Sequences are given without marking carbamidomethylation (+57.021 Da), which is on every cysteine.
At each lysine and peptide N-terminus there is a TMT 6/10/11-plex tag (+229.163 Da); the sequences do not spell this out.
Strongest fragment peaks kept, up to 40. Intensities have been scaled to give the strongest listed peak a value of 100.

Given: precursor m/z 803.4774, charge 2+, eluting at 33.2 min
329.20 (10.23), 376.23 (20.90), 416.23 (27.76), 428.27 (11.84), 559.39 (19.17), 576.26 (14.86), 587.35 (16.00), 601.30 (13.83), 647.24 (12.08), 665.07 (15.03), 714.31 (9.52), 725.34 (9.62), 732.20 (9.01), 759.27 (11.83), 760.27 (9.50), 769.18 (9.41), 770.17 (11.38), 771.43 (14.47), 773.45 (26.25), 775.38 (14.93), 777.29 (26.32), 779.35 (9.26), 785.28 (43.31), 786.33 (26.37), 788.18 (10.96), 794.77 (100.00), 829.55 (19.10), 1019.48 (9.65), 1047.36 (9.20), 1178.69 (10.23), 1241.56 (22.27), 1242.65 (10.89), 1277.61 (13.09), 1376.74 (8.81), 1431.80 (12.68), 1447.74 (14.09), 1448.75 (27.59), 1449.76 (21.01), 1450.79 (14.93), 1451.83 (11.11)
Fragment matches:
- 376.23: y1 +K
- 576.26: y3 +SI
- 647.24: y4 +A
- 775.38: y5 +Q
- 1178.69: y9
- 1277.61: y10 +V
- 329.20: b1 +V
- 428.27: b2 +V
- 559.39: b3 +M
- 794.77: precursor-H2O++
Candidate: VVMNSAQASIK (almost certain)
Formula: C64[13C]8H126N16[15N]2O20S | Calculated monoisotopic mass: 1604.9326 Da | Matched intensity: 32% | Bonds covered: 7 of 10 | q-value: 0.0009 | Protein: Endosome-associated-trafficking regulator 1 (ENTR1, Q96C92) | Protein's organism: Homo sapiens

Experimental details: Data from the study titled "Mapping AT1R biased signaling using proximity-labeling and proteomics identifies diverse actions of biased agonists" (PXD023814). The sample originates from Homo sapiens. Conditions of this sample: material: cells (streptavidin-enriched proximity-labeled proteins); genotype: doxycycline-inducible AT1R-APEX overexpression; extract: biotin-streptavidin enrichment; method: TMT multiplexed labeling, Orbitrap. Cleaved with trypsin. Dissociation method: CID. Low-resolution MS/MS; allow 0.5 m/z on fragment masses.